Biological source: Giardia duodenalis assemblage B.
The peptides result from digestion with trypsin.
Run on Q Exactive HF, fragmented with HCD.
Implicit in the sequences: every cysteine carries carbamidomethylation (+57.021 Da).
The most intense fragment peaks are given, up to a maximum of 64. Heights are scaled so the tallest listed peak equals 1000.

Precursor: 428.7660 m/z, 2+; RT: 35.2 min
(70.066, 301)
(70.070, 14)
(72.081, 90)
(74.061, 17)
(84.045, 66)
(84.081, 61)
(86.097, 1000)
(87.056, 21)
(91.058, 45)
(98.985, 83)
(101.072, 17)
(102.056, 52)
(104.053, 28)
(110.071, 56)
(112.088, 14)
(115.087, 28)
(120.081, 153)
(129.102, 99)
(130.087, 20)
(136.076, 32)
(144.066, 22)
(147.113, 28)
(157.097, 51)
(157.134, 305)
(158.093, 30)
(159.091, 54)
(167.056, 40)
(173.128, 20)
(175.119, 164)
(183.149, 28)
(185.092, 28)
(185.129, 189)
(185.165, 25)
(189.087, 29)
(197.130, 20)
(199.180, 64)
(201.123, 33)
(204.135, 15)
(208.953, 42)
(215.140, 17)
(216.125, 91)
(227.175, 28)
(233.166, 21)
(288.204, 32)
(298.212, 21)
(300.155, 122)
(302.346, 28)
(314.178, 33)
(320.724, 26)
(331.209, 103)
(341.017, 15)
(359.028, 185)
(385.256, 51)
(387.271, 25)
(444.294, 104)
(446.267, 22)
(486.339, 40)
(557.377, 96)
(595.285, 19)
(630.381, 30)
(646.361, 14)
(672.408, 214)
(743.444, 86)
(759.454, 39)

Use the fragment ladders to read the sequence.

The precursor sits at m/z 428.7660 with charge 2+, so the neutral mass is 855.517 Da.

The y series is read from the C-terminus and starts from water plus a proton (19.018):
y1 175.119: +156.101 = R
y 331.209: +156.090 = a mass that would fit R, or G + V
y 444.294: +113.085 = L/I
y 557.377: +113.083 = L/I
y 672.408: +115.031 = D
y 743.444: +71.036 = A
Mass difference, last y ion to MH+: 113.08 = L/I

Reading from the N-terminal end, the b series starts at a proton (1.007):
b2 185.129: +184.122 = a mass that would fit A + L/I
b3 300.155: +115.026 = D

Together the steps give LADLL<156.090>R, with each open stretch written as its mass. L stands for leucine or isoleucine, which have the same mass.

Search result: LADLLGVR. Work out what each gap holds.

156.090 = GV (calculated 156.090)
Peptide mass: 855.518 Da (calculated).

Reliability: 0.99
Explained peaks:
  175.119 y1
  331.209 y3
  444.294 y4
  557.377 y5
  672.408 y6
  743.444 y7
  185.129 b2
  300.155 b3
  158.093 y1-17
  157.134 a2
  129.102 int. GV-28
  157.097 int. GV
  199.180 int. LL-28
  227.175 int. LL
  72.081 imm V
  86.097 imm L/I
  112.088 imm R-17